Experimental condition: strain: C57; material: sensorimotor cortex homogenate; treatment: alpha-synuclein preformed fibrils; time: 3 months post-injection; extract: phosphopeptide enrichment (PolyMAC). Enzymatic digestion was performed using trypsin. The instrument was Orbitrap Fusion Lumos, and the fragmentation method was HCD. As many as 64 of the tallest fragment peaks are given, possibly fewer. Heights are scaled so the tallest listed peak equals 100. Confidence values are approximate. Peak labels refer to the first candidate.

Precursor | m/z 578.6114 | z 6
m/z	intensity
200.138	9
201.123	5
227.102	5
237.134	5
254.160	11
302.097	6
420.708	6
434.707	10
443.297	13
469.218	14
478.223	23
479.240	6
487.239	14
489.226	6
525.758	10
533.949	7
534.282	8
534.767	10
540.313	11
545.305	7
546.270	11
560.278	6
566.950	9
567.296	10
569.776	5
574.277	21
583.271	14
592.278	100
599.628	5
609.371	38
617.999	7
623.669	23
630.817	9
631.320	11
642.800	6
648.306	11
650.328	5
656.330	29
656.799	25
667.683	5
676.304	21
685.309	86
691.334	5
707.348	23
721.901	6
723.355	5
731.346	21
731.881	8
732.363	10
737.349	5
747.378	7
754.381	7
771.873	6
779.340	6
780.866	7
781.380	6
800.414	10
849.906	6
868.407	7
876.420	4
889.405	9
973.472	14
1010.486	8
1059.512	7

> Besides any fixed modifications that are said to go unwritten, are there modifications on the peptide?
Yes. On the peptide: phosphorylation on S27.

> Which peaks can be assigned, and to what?
443.297 y4
707.348 y6
599.628 y16^3+
656.330 y18^3+
254.160 b2
731.346 b6
868.407 b7
434.707 b7^2+
478.223 b8^2+
534.767 b9^2+
592.278 b10^2+
656.799 b11^2+
685.309 b12^2+
779.340 b14^2+
609.371 y6-H3PO4
545.305 y10-H3PO4^2+
731.881 y14-H3PO4^2+
771.873 y14-H2O^2+
800.414 y15-H3PO4^2+
237.134 b2-NH3
469.218 b8-H2O^2+
525.758 b9-H2O^2+
583.271 b10-H2O^2+
676.304 b12-H2O^2+
876.420 b16-H2O^2+
200.138 internal-AK
201.123 internal-SL
302.097 internal-DEG

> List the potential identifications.
RPFTNDHSLDEGMGLVHSNTATEHIPS(ph)PAKK
Match confidence: high, 99%

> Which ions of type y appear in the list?
y4, y6, y16 and y18.